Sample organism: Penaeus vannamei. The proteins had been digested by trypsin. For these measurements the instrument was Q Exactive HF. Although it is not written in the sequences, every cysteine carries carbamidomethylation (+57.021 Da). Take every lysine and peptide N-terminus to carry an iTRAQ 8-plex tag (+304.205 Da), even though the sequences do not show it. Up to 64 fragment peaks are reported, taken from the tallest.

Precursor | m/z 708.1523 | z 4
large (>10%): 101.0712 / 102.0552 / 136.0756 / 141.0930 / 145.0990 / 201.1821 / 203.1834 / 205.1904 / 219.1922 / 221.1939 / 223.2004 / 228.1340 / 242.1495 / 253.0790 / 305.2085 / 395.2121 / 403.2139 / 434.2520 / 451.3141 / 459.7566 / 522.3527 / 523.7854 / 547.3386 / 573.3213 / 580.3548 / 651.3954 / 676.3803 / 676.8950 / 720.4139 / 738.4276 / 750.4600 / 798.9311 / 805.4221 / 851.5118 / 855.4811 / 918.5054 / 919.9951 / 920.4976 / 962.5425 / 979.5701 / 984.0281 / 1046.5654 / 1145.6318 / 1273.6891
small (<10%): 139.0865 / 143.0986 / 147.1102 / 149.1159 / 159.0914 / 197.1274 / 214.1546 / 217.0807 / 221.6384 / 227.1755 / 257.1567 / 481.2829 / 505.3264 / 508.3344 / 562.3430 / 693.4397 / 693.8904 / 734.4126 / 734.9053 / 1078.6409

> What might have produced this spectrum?
SLSQEAKDEIEQLGLEK
Confidence in the match: 99%
Other possibilities: -

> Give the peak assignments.
y1+ 451.3141 | y2+ 580.3548 | y3+ 693.4397 | y4+ 750.4600 | b2+ 505.3264 | b4+ 720.4139 | b6+ 920.4976 | b7++ 676.8950 | b8++ 734.4126 | b9++ 798.9311 | b10++ 855.4811 | b11++ 919.9951 | b12++ 984.0281 | y2-H2O+ 562.3430 | imm Q 101.0712 | imm E 102.0552 | whole tag 305.2085